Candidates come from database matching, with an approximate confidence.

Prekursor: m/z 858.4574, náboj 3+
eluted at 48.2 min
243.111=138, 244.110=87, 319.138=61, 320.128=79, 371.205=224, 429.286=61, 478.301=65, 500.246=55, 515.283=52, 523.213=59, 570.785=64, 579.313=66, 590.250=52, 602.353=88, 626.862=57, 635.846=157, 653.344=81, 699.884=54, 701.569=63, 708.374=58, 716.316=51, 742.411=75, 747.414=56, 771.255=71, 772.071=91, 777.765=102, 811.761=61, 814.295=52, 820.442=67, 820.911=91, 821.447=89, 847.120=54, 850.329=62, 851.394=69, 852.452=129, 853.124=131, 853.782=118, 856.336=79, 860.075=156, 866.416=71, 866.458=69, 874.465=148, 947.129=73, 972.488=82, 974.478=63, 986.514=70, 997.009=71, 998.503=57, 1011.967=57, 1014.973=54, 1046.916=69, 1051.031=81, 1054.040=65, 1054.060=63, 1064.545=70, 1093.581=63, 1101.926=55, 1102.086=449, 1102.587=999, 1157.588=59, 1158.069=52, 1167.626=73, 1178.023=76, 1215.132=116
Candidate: NQKPLSASPPHIQIETTEGE[+57.0215]VIK
Estimated probability: 25%
Alternative assignments: NQKPLSASPPHIQIETTEGEVIK[+57.0215] (prob. 10%); something else (prob. 65%)
The fragments leave the site open.
Interpreted peaks (top candidate): 243.111: b2, 371.205: b3, 570.785: b11-NH3^2+, 579.313: b11^2+, 602.353: y5, 635.846: b12^2+, 699.884: b13^2+, 747.414: b14-H2O^2+, 820.442: y22^3+, 852.452: p-H2O^3+, 874.465: y15^2+, 986.514: b18^2+, 997.009: y18^2+, 1093.581: y20-NH3^2+, 1102.086: y20^2+, 1102.587: y20^2+ iso1, 1157.588: b11

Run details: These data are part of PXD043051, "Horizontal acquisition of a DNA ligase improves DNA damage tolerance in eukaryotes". The sample was obtained from Adineta vaga. Conditions of this sample: material: whole animal soluble protein extract. The peptides come from proteins digested with trypsin. For these measurements the instrument was timsTOF Pro.